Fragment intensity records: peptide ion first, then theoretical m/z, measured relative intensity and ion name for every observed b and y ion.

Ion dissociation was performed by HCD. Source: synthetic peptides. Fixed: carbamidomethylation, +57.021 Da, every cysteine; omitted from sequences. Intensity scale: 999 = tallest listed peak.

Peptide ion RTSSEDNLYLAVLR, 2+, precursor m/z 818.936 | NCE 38
175.119 999 y1
288.203 130 y2
387.271 50 y3
452.212 130 b8(2+)
458.309 50 y4
533.744 90 b9(2+)
561.263 100 b5
571.393 30 y5
590.286 50 b10(2+)
676.290 509 b6
734.456 100 y6
790.333 250 b7
847.540 70 y7
903.417 350 b8
961.583 490 y8
1066.480 270 b9
1076.610 100 y9
1179.564 110 b10
1205.652 30 y10
1250.601 190 b11
1292.684 40 y11
1349.670 40 b12
1379.717 50 y12
1462.754 110 b13
1480.764 90 y13

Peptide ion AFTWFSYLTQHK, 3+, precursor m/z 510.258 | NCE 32
147.113 280 y1
219.113 400 b2
284.172 380 y2
320.160 60 b3
395.216 60 y6(2+)
438.732 150 y7(2+)
512.267 270 y8(2+)
513.278 769 y4
605.306 150 y9(2+)
626.362 370 y5
655.830 130 y10(2+)
789.425 310 y6
876.457 809 y7
1023.526 999 y8

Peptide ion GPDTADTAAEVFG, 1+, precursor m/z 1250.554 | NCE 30
155.081 160 b2
270.108 999 b3
371.156 170 b4
442.193 240 b5
557.220 879 b6
729.305 170 b8
800.342 300 b9
929.385 250 b10
1028.453 80 b11

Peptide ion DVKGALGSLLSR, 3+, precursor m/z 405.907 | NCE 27
175.119 100 y1
188.121 20 y3(2+)
215.103 30 b2
244.663 50 y4(2+)
262.151 380 y2
375.235 999 y3
400.219 30 b4
471.256 220 b5
488.319 270 y4
501.309 40 y10(2+)
575.351 130 y5
584.340 70 b6
632.373 180 y6
641.362 90 b7
728.394 110 b8
841.478 20 b9

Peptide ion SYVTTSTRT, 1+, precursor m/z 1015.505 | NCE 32
251.103 879 b2
276.167 170 y2
350.171 639 b3
377.214 190 y3
451.219 390 b4
464.246 230 y4
552.266 150 b5
565.294 190 y5
666.342 150 y6
765.410 60 y7
896.447 999 b8

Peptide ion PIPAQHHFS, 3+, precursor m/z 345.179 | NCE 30
106.050 220 y1
211.144 589 b2
253.118 410 y2
308.197 80 b3
328.151 30 y5(2+)
363.670 100 y6(2+)
379.234 50 b4
390.177 779 y3
412.196 999 y7(2+)
468.738 30 y8(2+)
527.236 310 y4
644.352 100 b6
655.295 130 y5
726.332 509 y6
823.385 100 y7

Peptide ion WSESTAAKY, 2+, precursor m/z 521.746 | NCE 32
182.081 370 y1
274.119 200 b2
310.176 539 y2
320.669 10 y6(2+)
381.213 260 y3
403.161 40 b3
452.250 240 y4
553.298 180 y5
640.330 470 y6
662.278 20 b6
733.315 130 b7
769.373 539 y7
856.405 999 y8
861.410 20 b8

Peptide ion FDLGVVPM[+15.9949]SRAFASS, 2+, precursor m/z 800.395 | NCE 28
193.082 30 y2
263.103 110 b2
376.187 50 b3
433.208 140 b4
485.227 90 y9(2+)
532.277 310 b5
534.761 40 y10(2+)
631.345 110 b6
638.326 10 y6
669.348 20 y13(2+)
704.358 10 b13(2+)
725.358 20 y7
872.393 20 y8
969.446 999 y9
1068.514 330 y10
1167.583 50 y11
1189.603 10 b11
1224.604 110 y12
1337.688 20 y13

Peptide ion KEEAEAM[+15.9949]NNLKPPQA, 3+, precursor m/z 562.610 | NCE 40
218.114 40 y2
258.145 60 b2
294.137 20 b5(2+)
315.166 220 y3
329.656 30 b6(2+)
387.187 70 b3
403.173 20 b7(2+)
412.219 999 y4
458.225 110 b4
517.216 20 b9(2+)
540.314 220 y5
573.758 20 b10(2+)
587.267 240 b5
653.398 50 y6
658.304 360 b6
686.332 40 b12(2+)
767.441 10 y7
805.340 70 b7
919.383 30 b8
1033.426 30 b9
1146.510 20 b10

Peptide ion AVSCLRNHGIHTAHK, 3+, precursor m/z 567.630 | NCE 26
147.113 118 y1
171.113 118 b2
284.172 39 y2
297.161 20 y5(2+)
382.214 59 y7(2+)
469.735 78 b8(2+)
498.246 176 b9(2+)
554.788 176 b10(2+)
593.315 118 y5
642.358 39 y11(2+)
673.841 20 b12(2+)
706.399 20 y6
709.359 118 b13(2+)
722.373 78 y12(2+)
763.421 59 y7
765.889 999 y13(2+)
777.889 255 b14(2+)
801.404 20 b7
938.463 59 b8

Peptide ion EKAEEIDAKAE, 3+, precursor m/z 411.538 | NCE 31
148.060 413 y1
174.100 103 y3(2+)
258.145 413 b2
329.182 551 b3
458.225 517 b4
507.759 792 b9(2+)
543.277 103 b10(2+)
552.283 413 y10(2+)
587.267 138 b5
775.383 999 y7
815.378 103 b7
886.415 103 b8

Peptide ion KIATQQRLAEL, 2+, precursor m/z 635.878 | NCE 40
132.102 38 y1
242.186 64 b2
313.223 26 b3
601.367 51 y5
670.388 51 b6
729.425 90 y6
826.489 13 b7
857.484 141 y7
958.532 307 y8
1029.569 999 y9
1142.653 295 y10

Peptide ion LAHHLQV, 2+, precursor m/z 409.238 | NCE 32
118.086 320 y1
185.128 190 b2
230.127 90 b4(2+)
246.145 90 y2
286.669 110 b5(2+)
322.187 549 b3
350.698 220 b6(2+)
352.696 90 y6(2+)
459.246 999 b4
496.288 290 y4
572.330 460 b5
633.347 200 y5
700.389 130 b6
704.384 190 y6